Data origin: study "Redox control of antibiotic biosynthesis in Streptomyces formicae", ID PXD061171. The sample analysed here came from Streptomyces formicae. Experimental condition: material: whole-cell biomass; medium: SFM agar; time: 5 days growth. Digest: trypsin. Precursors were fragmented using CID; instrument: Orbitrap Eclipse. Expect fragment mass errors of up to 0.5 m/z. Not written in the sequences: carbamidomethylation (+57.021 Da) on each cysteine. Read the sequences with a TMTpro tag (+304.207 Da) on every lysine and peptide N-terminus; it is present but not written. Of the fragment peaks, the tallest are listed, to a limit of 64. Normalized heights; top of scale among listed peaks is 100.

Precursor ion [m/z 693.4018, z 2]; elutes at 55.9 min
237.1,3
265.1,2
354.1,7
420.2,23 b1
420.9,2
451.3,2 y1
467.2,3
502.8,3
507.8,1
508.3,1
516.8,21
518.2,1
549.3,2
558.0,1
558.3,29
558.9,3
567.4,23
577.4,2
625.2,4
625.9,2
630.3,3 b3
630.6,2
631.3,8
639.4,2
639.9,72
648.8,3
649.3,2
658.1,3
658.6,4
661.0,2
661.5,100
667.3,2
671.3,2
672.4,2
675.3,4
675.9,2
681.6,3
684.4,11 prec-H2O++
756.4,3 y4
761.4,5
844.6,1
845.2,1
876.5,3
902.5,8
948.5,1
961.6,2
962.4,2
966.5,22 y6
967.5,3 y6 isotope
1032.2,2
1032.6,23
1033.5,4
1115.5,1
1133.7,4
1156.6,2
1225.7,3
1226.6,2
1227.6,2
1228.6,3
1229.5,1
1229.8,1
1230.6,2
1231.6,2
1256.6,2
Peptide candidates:
1. DPLGM[Oxidation]TK [probable]
Modifications: oxidation on M5 | Monoisotopic mass: 1384.7881 Da | Explained intensity: 14% | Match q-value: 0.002 | From protein: Peptidase (KY5_7578c, A0A291QM55) | Position in protein: 252-258 | Organism: Streptomyces formicae | Residues the ladder does not order: P2-L3, G4-T6